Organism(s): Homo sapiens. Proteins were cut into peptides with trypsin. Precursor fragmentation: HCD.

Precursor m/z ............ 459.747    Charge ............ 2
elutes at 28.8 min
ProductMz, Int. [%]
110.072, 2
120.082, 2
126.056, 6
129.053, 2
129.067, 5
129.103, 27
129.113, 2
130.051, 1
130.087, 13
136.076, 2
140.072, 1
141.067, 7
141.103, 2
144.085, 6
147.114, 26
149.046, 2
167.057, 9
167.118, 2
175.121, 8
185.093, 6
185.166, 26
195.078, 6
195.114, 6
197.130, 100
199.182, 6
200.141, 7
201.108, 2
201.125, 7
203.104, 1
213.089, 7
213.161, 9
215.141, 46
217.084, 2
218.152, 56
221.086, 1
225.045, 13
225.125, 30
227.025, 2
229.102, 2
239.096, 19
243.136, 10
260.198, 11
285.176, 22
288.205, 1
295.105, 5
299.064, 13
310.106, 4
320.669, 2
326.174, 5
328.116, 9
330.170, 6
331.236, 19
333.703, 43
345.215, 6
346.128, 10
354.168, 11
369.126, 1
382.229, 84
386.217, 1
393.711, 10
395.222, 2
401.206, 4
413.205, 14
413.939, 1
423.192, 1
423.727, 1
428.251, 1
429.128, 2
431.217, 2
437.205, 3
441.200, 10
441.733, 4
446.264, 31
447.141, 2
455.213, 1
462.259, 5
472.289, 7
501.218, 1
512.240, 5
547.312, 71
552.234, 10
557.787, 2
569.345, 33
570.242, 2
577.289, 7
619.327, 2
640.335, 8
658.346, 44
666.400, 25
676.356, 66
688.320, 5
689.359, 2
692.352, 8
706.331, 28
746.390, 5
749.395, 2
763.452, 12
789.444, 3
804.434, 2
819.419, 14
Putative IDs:
1) ELETDIAK	0.99
PTMs: none
Monoisotopic mass: 917.4706 Da
Share of listed intensity explained: 42%
Backbone bonds with an ion: 7 of 7
Source protein: Centrosomal protein of 290 kDa (CEP290, O15078)
Species: Homo sapiens
Neutral mass: 917.479 Da
Order taken from the database: none
Ion assignments: 147.114 y(1)+, 218.152 y(2)+, 331.236 y(3)+, 446.264 y(4)+, 547.312 y(5)+, 676.356 y(6)+, 789.444 y(7)+, 395.222 y(7)++, 243.136 b(2)+, 129.103 y(1)-H2O+, 130.087 y(1)-NH3+, 200.141 y(2)-H2O+, 201.125 y(2)-NH3+, 428.251 y(4)-H2O+, 658.346 y(6)-H2O+, 330.170 y(6)-NH3++, 386.217 y(7)-H2O++, 225.125 b(2)-H2O+, 354.168 b(3)-H2O+, 455.213 b(4)-H2O+, 570.242 b(5)-H2O+, 215.141 a(2)+, 328.116 internal ETD-H2O, 346.128 internal ETD, 401.206 internal TDIA